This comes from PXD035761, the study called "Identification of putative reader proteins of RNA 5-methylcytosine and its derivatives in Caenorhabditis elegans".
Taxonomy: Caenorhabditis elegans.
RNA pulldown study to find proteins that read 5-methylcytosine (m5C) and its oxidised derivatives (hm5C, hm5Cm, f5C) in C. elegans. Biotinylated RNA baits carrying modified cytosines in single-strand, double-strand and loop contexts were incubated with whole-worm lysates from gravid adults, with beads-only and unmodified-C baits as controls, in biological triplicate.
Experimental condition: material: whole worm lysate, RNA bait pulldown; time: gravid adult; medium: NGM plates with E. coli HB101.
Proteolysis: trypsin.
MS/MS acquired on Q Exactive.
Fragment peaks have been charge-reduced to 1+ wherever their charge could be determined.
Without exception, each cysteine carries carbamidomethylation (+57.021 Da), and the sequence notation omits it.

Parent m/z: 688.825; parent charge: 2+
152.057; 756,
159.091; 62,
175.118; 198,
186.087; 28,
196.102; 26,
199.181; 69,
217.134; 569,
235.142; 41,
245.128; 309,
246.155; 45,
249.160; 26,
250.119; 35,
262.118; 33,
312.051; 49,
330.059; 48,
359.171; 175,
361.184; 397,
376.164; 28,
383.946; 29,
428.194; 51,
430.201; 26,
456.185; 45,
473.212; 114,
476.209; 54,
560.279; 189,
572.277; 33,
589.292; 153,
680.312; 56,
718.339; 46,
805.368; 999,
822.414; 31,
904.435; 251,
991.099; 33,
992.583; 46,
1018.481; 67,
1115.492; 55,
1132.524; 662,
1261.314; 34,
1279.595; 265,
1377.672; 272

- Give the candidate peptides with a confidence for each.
  PFNNVSEIDGER
Confidence: almost certain

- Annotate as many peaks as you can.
  y1	175.118
a2	217.134
b2	245.128
FN internal	262.118
b3	359.171
y3	361.184
FNN internal	376.164
b4-NH3	456.185
b4	473.212
y4	476.209
b5	572.277
y5	589.292
precursor-NH3++	680.312
y6	718.339
y7	805.368
y8	904.435
y9	1018.481
y10-NH3	1115.492
y10	1132.524
y11	1279.595

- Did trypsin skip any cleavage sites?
  None were missed.

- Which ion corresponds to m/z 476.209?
  The signal at m/z 476.209 is annotated y4: the last 4 residues (DGER), charge 1+.